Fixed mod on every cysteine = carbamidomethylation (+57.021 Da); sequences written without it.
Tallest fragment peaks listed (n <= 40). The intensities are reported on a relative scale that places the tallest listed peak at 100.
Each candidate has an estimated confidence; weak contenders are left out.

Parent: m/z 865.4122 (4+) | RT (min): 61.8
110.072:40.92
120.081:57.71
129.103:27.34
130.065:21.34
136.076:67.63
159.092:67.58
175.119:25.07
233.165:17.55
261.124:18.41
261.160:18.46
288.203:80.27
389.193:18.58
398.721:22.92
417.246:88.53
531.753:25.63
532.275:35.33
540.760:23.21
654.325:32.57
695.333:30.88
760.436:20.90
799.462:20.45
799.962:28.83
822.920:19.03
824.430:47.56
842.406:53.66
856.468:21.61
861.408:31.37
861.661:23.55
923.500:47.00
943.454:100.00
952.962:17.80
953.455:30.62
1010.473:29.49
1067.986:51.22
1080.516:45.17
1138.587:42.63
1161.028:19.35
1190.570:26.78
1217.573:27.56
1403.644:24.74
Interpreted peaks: 175.119 (y1 +R), 288.203 (y2 +L), 417.246 (y3 +E), 532.275 (y4 +N(+0.98)), 695.333 (y5 +Y), 842.406 (y6 +F), 943.454 (y7 +T), 1080.516 (y8 +H), 540.760 (y8^2), 1217.573 (y9 +H), 1403.644 (y10 +W), 822.920 (y12^2 +KI), 952.962 (y14^2 +ME), 1010.473 (y15^2 +D), 1067.986 (y16^2 +D), 1161.028 (y17^2 +W), 261.124 (b2 +YP), 923.500 (b8), 1138.587 (b10 +TN), 531.753 (y8-18^2), 654.325 (b11-17^2), 110.072 (H immonium), 120.081 (F immonium), 136.076 (Y immonium), 159.092 (W immonium), 953.455 (y14^2 isotope)
Candidate: YPIEHGIITNWDDMEKIWHHTFYN(+0.98)ELR - very strong, 98%
Chemical formula: C160H224N40O45S | Mass error: +0.2 ppm

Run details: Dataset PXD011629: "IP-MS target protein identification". Recorded for this sample: material: SDS-PAGE gel band of immunoprecipitate; treatment: immunoprecipitation with monoclonal antibody; extract: antibody pull-down, in-gel digest. Peptides were produced with trypsin as the protease. Acquired with HCD fragmentation.